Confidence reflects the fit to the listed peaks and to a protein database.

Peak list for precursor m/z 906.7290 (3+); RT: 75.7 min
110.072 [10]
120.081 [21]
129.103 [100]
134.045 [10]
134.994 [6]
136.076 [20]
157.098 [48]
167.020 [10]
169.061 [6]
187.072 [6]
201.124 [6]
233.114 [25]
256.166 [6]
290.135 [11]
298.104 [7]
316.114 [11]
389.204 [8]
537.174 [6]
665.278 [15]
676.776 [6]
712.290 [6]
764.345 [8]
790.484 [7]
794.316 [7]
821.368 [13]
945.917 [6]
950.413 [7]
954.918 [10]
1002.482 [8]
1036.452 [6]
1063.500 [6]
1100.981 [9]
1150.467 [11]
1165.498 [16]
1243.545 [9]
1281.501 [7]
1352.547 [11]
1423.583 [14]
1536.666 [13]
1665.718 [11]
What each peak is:
134.045 → y1+
233.114 → y2+
290.135 → y3+
389.204 → y4+
187.072 → b2+
316.114 → b3+
1150.467 → b10+
1281.501 → b11+
1352.547 → b12+
676.776 → b12++
1423.583 → b13+
712.290 → b13++
1536.666 → b14+
1665.718 → b15+
954.918 → b17++
1036.452 → b18++
1100.981 → b19++
1165.498 → b20++
1243.545 → b22++
169.061 → b2-H2O+
298.104 → b3-H2O+
945.917 → b17-H2O++
129.103 → int VG-CO
157.098 → int VG
256.166 → int AAL
120.081 → imm F
136.076 → imm Y
Assignment: EGEFSEAREDMAALEKDYEEVGVD (confidence 99%)
Modified residues: none; Molecular formula: C114H172N28O47S; Matched intensity: 79%; Stretches of unproven order: E1-G2, F4-D10, K16-D17

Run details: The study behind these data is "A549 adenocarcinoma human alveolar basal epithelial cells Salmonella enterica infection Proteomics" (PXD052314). The study covers Escherichia coli and Homo sapiens. Conditions of this sample: strain: A549; material: cells. A protease was not used on the sample before the peptides were measured. Data were collected with HCD fragmentation on Orbitrap Exploris 480.